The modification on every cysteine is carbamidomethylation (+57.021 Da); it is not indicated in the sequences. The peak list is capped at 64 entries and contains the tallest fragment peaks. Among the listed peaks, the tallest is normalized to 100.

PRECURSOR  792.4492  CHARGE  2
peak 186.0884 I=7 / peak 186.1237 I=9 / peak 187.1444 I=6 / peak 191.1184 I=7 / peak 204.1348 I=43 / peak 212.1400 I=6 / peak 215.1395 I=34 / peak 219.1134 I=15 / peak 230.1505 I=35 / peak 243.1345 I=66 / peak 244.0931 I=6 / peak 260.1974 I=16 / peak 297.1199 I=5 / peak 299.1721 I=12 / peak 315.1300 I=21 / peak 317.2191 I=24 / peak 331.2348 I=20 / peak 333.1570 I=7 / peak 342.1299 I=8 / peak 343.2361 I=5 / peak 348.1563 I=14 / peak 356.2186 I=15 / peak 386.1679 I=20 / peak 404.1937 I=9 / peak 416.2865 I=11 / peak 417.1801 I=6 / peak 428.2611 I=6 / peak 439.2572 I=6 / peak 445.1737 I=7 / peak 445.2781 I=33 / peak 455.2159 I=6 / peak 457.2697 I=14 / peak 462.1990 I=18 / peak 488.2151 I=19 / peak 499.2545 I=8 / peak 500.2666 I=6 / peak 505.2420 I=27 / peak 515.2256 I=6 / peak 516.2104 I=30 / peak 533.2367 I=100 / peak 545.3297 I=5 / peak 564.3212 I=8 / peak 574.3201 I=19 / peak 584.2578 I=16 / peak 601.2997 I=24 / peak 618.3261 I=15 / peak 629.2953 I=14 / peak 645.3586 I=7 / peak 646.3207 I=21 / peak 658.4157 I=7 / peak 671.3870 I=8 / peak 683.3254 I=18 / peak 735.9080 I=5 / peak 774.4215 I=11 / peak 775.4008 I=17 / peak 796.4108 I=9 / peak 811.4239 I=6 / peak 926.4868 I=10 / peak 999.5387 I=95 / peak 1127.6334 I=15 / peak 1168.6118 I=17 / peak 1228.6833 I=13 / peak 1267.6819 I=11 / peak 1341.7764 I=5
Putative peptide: LELTKPEDIEVLGK, secure
Monoisotopic mass: 1582.8818 Da
Error: +1.3 ppm
Matched intensity: 43%
Stretches of unproven order: P6-D8, G13-K14
Ion assignments: y2-H2O = 186.1237 | y2 = 204.1348 | a2 = 215.1395 | b2 = 243.1345 | y3 = 317.2191 | int PED = 342.1299 | int LTK = 343.2361 | b3 = 356.2186 | y4 = 416.2865 | b4-H2O = 439.2572 | int PEDI = 455.2159 | b4 = 457.2697 | y5 = 545.3297 | y10^2 = 564.3212 | int PEDIE = 584.2578 | y6 = 658.4157 | y12^2 = 671.3870 | int PEDIEV = 683.3254 | y13^2 = 735.9080 | b8 = 926.4868 | y9 = 999.5387 | y10 = 1127.6334 | b10 = 1168.6118 | y11 = 1228.6833 | b11 = 1267.6819 | y12 = 1341.7764

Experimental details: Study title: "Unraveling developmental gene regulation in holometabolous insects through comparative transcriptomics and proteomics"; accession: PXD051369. Biological source: Bombyx mori. Digestion of the proteins employed trypsin. Setup: Orbitrap Exploris 480, HCD.